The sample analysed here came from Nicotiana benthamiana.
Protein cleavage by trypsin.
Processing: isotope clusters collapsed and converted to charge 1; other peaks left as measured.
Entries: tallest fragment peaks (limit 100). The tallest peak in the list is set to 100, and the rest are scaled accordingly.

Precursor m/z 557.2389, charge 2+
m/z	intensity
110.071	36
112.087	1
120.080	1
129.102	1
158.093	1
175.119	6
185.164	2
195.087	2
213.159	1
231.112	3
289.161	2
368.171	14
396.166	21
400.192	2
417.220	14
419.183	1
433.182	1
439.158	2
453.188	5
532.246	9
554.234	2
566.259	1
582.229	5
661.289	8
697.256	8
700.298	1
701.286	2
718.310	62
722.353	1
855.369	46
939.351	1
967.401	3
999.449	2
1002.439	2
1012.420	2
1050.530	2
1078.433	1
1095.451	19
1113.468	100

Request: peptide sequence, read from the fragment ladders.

The precursor ion (m/z 557.2389, charge 2+) has a neutral mass of 1112.463 Da.

Reading the y ions from the C-terminus, with water plus a proton (19.018) as the start:
y1 175.119: +156.101 = R
y2 289.161: +114.042 = N
y3 417.220: +128.059 = Q
y4 532.246: +115.026 = D
y5 661.289: +129.043 = E
y6 718.310: +57.021 = G
y7 855.369: +137.059 = H
y8 1002.439: +147.070 = F
What is left from the last y ion to MH+: 111.03 = residues left unassigned

Series: b; read from: N-terminus; start: a proton (1.007):
b? 396.166: +395.159 = residues left unassigned
b? 453.188: +57.022 = G
b? 582.229: +129.041 = E
b? 697.256: +115.027 = D
b? 939.351: +242.095 = maybe N + Q; order not shown
Difference between MH+ less water and the last b ion: 156.11 = R

Result: (111.03 Da)FHGEDQNR, incomplete where a mass is shown.

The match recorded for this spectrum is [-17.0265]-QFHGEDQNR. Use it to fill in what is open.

The gap of 111.03 is [-17.0265]-Q, calculated 111.032.
Peptide mass: 1112.464 Da (calculated).

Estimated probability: 99%
Fragment assignments:
- 175.12: y1+
- 289.16: y2+
- 417.22: y3+
- 532.25: y4+
- 661.29: y5+
- 718.31: y6+
- 855.37: y7+
- 1002.44: y8+
- 396.17: b3+
- 453.19: b4+
- 582.23: b5+
- 697.26: b6+
- 939.35: b8+
- 158.09: y1-NH3+
- 400.19: y3-NH3+
- 700.30: y6-H2O+
- 701.29: y6-NH3+
- 419.18: y7-H2O++
- 231.11: a2+
- 368.17: a3+
- 554.23: a5+
- 1113.47: precursor+
- 195.09: HG internal
- 439.16: HGED internal
- 110.07: imm(H)
- 112.09: imm(R-NH3)
- 120.08: imm(F)